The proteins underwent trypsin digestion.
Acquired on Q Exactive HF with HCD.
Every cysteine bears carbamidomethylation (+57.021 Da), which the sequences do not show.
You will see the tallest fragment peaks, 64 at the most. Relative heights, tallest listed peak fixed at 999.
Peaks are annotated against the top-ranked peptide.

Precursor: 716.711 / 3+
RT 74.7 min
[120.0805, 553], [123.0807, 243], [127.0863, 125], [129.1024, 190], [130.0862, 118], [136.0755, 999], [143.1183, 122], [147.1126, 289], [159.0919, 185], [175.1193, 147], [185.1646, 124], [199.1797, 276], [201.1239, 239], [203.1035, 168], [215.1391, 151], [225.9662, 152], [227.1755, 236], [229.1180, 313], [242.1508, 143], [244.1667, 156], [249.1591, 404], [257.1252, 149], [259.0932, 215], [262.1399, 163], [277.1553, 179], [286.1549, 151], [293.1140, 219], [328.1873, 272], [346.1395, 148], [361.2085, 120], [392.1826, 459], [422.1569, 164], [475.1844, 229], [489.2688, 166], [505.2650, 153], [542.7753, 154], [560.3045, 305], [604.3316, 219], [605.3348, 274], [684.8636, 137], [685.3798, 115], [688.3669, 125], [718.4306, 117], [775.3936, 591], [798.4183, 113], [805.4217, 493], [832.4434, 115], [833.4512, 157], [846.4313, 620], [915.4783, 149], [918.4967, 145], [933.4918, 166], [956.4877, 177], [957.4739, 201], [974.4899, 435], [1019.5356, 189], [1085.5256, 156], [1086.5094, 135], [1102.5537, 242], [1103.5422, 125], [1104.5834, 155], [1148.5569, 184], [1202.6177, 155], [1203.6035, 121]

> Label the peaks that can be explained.
y1 147.1126, y2 262.1399, y3 361.2085, y4 489.2688, y5 560.3045, y6 688.3669, y7 775.3936, y8 846.4313, y9 974.4899, y10 1102.5537, b2 277.1553, b3 392.1826, b4 505.2650, b5 604.3316, b7 832.4434, b8 933.4918, y1-H2O 129.1024, y1-NH3 130.0862, y9-H2O 956.4877, y10-NH3 1085.5256, y10-H2O²⁺ 542.7753, b8-H2O 915.4783, a2 249.1591, internal LD-CO 201.1239, internal TL 215.1391, internal LD 229.1180, internal LQ 242.1508, internal QQ 257.1252, internal DIV 328.1873, immonium Y 136.0755

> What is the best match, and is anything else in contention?
YLDIVLDTLQQASQAQVDK - 0.99